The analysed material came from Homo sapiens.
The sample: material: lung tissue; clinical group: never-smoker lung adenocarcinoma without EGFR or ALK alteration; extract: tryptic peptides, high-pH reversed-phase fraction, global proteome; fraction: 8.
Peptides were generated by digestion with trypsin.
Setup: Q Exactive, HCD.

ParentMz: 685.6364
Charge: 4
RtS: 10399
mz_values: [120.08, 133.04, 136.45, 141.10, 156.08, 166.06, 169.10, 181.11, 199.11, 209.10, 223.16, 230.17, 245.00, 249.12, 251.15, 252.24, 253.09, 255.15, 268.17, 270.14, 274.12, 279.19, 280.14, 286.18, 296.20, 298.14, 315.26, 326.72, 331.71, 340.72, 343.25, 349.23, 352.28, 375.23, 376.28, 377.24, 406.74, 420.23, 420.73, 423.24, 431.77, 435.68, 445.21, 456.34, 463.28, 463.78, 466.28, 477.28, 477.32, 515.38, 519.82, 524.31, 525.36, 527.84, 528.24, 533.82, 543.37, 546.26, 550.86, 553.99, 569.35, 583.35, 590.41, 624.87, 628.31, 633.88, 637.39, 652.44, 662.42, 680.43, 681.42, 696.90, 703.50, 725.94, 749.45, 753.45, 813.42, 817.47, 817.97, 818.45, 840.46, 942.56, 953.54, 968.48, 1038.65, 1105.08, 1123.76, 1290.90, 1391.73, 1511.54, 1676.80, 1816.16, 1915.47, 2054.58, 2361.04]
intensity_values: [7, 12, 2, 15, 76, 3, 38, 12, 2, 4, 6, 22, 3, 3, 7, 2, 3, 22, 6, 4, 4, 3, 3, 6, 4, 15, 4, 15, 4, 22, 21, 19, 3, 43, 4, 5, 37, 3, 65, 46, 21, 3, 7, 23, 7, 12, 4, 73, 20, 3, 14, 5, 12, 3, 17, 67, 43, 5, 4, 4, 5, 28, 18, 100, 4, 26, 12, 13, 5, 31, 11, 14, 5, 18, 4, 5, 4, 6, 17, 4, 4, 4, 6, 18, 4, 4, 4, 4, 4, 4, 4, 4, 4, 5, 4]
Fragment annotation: 120.08 imm. F, 133.04 imm. C(cam), 141.10 int(PA-CO), 156.08 y1, 169.10 int(PA), 181.11 int(AH-CO), 199.11 int(TP), 209.10 int(AH), 223.16 int(HL-CO), 230.17 intact tag, 249.12 int(FT), 251.15 int(HL), 255.15 y2, 268.17 int(PAV), 270.14 int(TPA), 274.12 int(C[+57.0215]L), 280.14 int(AAH), 286.18 int(TLA), 298.14 int(PAE), 315.26 a1, 331.71 b4-H2O^2+, 340.72 b4^2+, 343.25 b1, 420.73 b5^2+, 423.24 y4, 445.21 int(PAEF), 456.34 b2, 477.28 b6^2+, 515.38 a3, 525.36 b3-H2O, 533.82 b7^2+, 543.37 b3, 546.26 int(PAEFT), 583.35 b8^2+, 624.87 b9-H2O^2+, 633.88 b9^2+, 652.44 a4, 662.42 b4-H2O, 680.43 b4, 681.42 b10-H2O^2+, 725.94 b11^2+, 840.46 b5, 953.54 b6, 968.48 y9
Sequence: [+229.1629]-LLSHC[+57.0215]LLVTLAAHLPAEFTPAVH
Reliability: firm
Error: +0.7 ppm
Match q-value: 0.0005
Protein match: Hemoglobin subunit alpha (HBA1, P69905)
Organism: Homo sapiens
Neutral mass: 2738.516 Da
Order not shown by the fragments: L10-A11, A12-L14, P15-T19, P20-A21